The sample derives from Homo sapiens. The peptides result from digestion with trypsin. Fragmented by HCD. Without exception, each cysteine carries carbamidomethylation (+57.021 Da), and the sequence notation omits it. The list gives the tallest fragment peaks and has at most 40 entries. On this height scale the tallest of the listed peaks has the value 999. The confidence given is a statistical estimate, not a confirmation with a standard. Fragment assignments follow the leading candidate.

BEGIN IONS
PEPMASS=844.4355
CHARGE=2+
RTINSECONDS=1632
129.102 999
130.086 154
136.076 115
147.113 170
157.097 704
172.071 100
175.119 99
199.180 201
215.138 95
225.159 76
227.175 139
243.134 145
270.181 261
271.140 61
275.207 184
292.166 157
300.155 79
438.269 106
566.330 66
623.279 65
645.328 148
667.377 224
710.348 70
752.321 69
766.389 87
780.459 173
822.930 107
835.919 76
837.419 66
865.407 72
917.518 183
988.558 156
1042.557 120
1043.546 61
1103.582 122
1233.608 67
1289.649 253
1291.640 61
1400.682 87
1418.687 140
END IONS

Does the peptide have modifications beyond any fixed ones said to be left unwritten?
Yes, as follows: carbamylation on the N-terminus.

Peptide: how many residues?
Peptide length = 14 residues.

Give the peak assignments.
| m/z | ion |
|---|---|
| 129.102 | a(1) |
| 130.086 | y(1)-NH3 |
| 136.076 | immonium Y |
| 147.113 | y(1) |
| 157.097 | b(1) |
| 215.138 | int(LT) |
| 243.134 | int(LE) |
| 270.181 | b(2) |
| 275.207 | y(2) |
| 292.166 | int(YK) |
| 300.155 | int(LEG) |
| 438.269 | y(3) |
| 566.330 | y(4) |
| 645.328 | y(11)^2 |
| 667.377 | y(5) |
| 766.389 | y(13)^2 |
| 780.459 | y(6) |
| 835.919 | prec-NH3^2 |
| 917.518 | y(7) |
| 988.558 | y(8) |
| 1103.582 | y(9) |
| 1289.649 | y(11) |
| 1400.682 | y(12)-H2O |
| 1418.687 | y(12) |

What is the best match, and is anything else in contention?
#1 (carb)-LLEGEDAHLTQYKK [0.99]

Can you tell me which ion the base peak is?
m/z 129.102 is assigned as a(1), that is, the first residue (L), charge 1+, minus CO.

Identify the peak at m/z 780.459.
m/z 780.459, ion y(6), the last 6 residues (LTQYKK), charge 1+.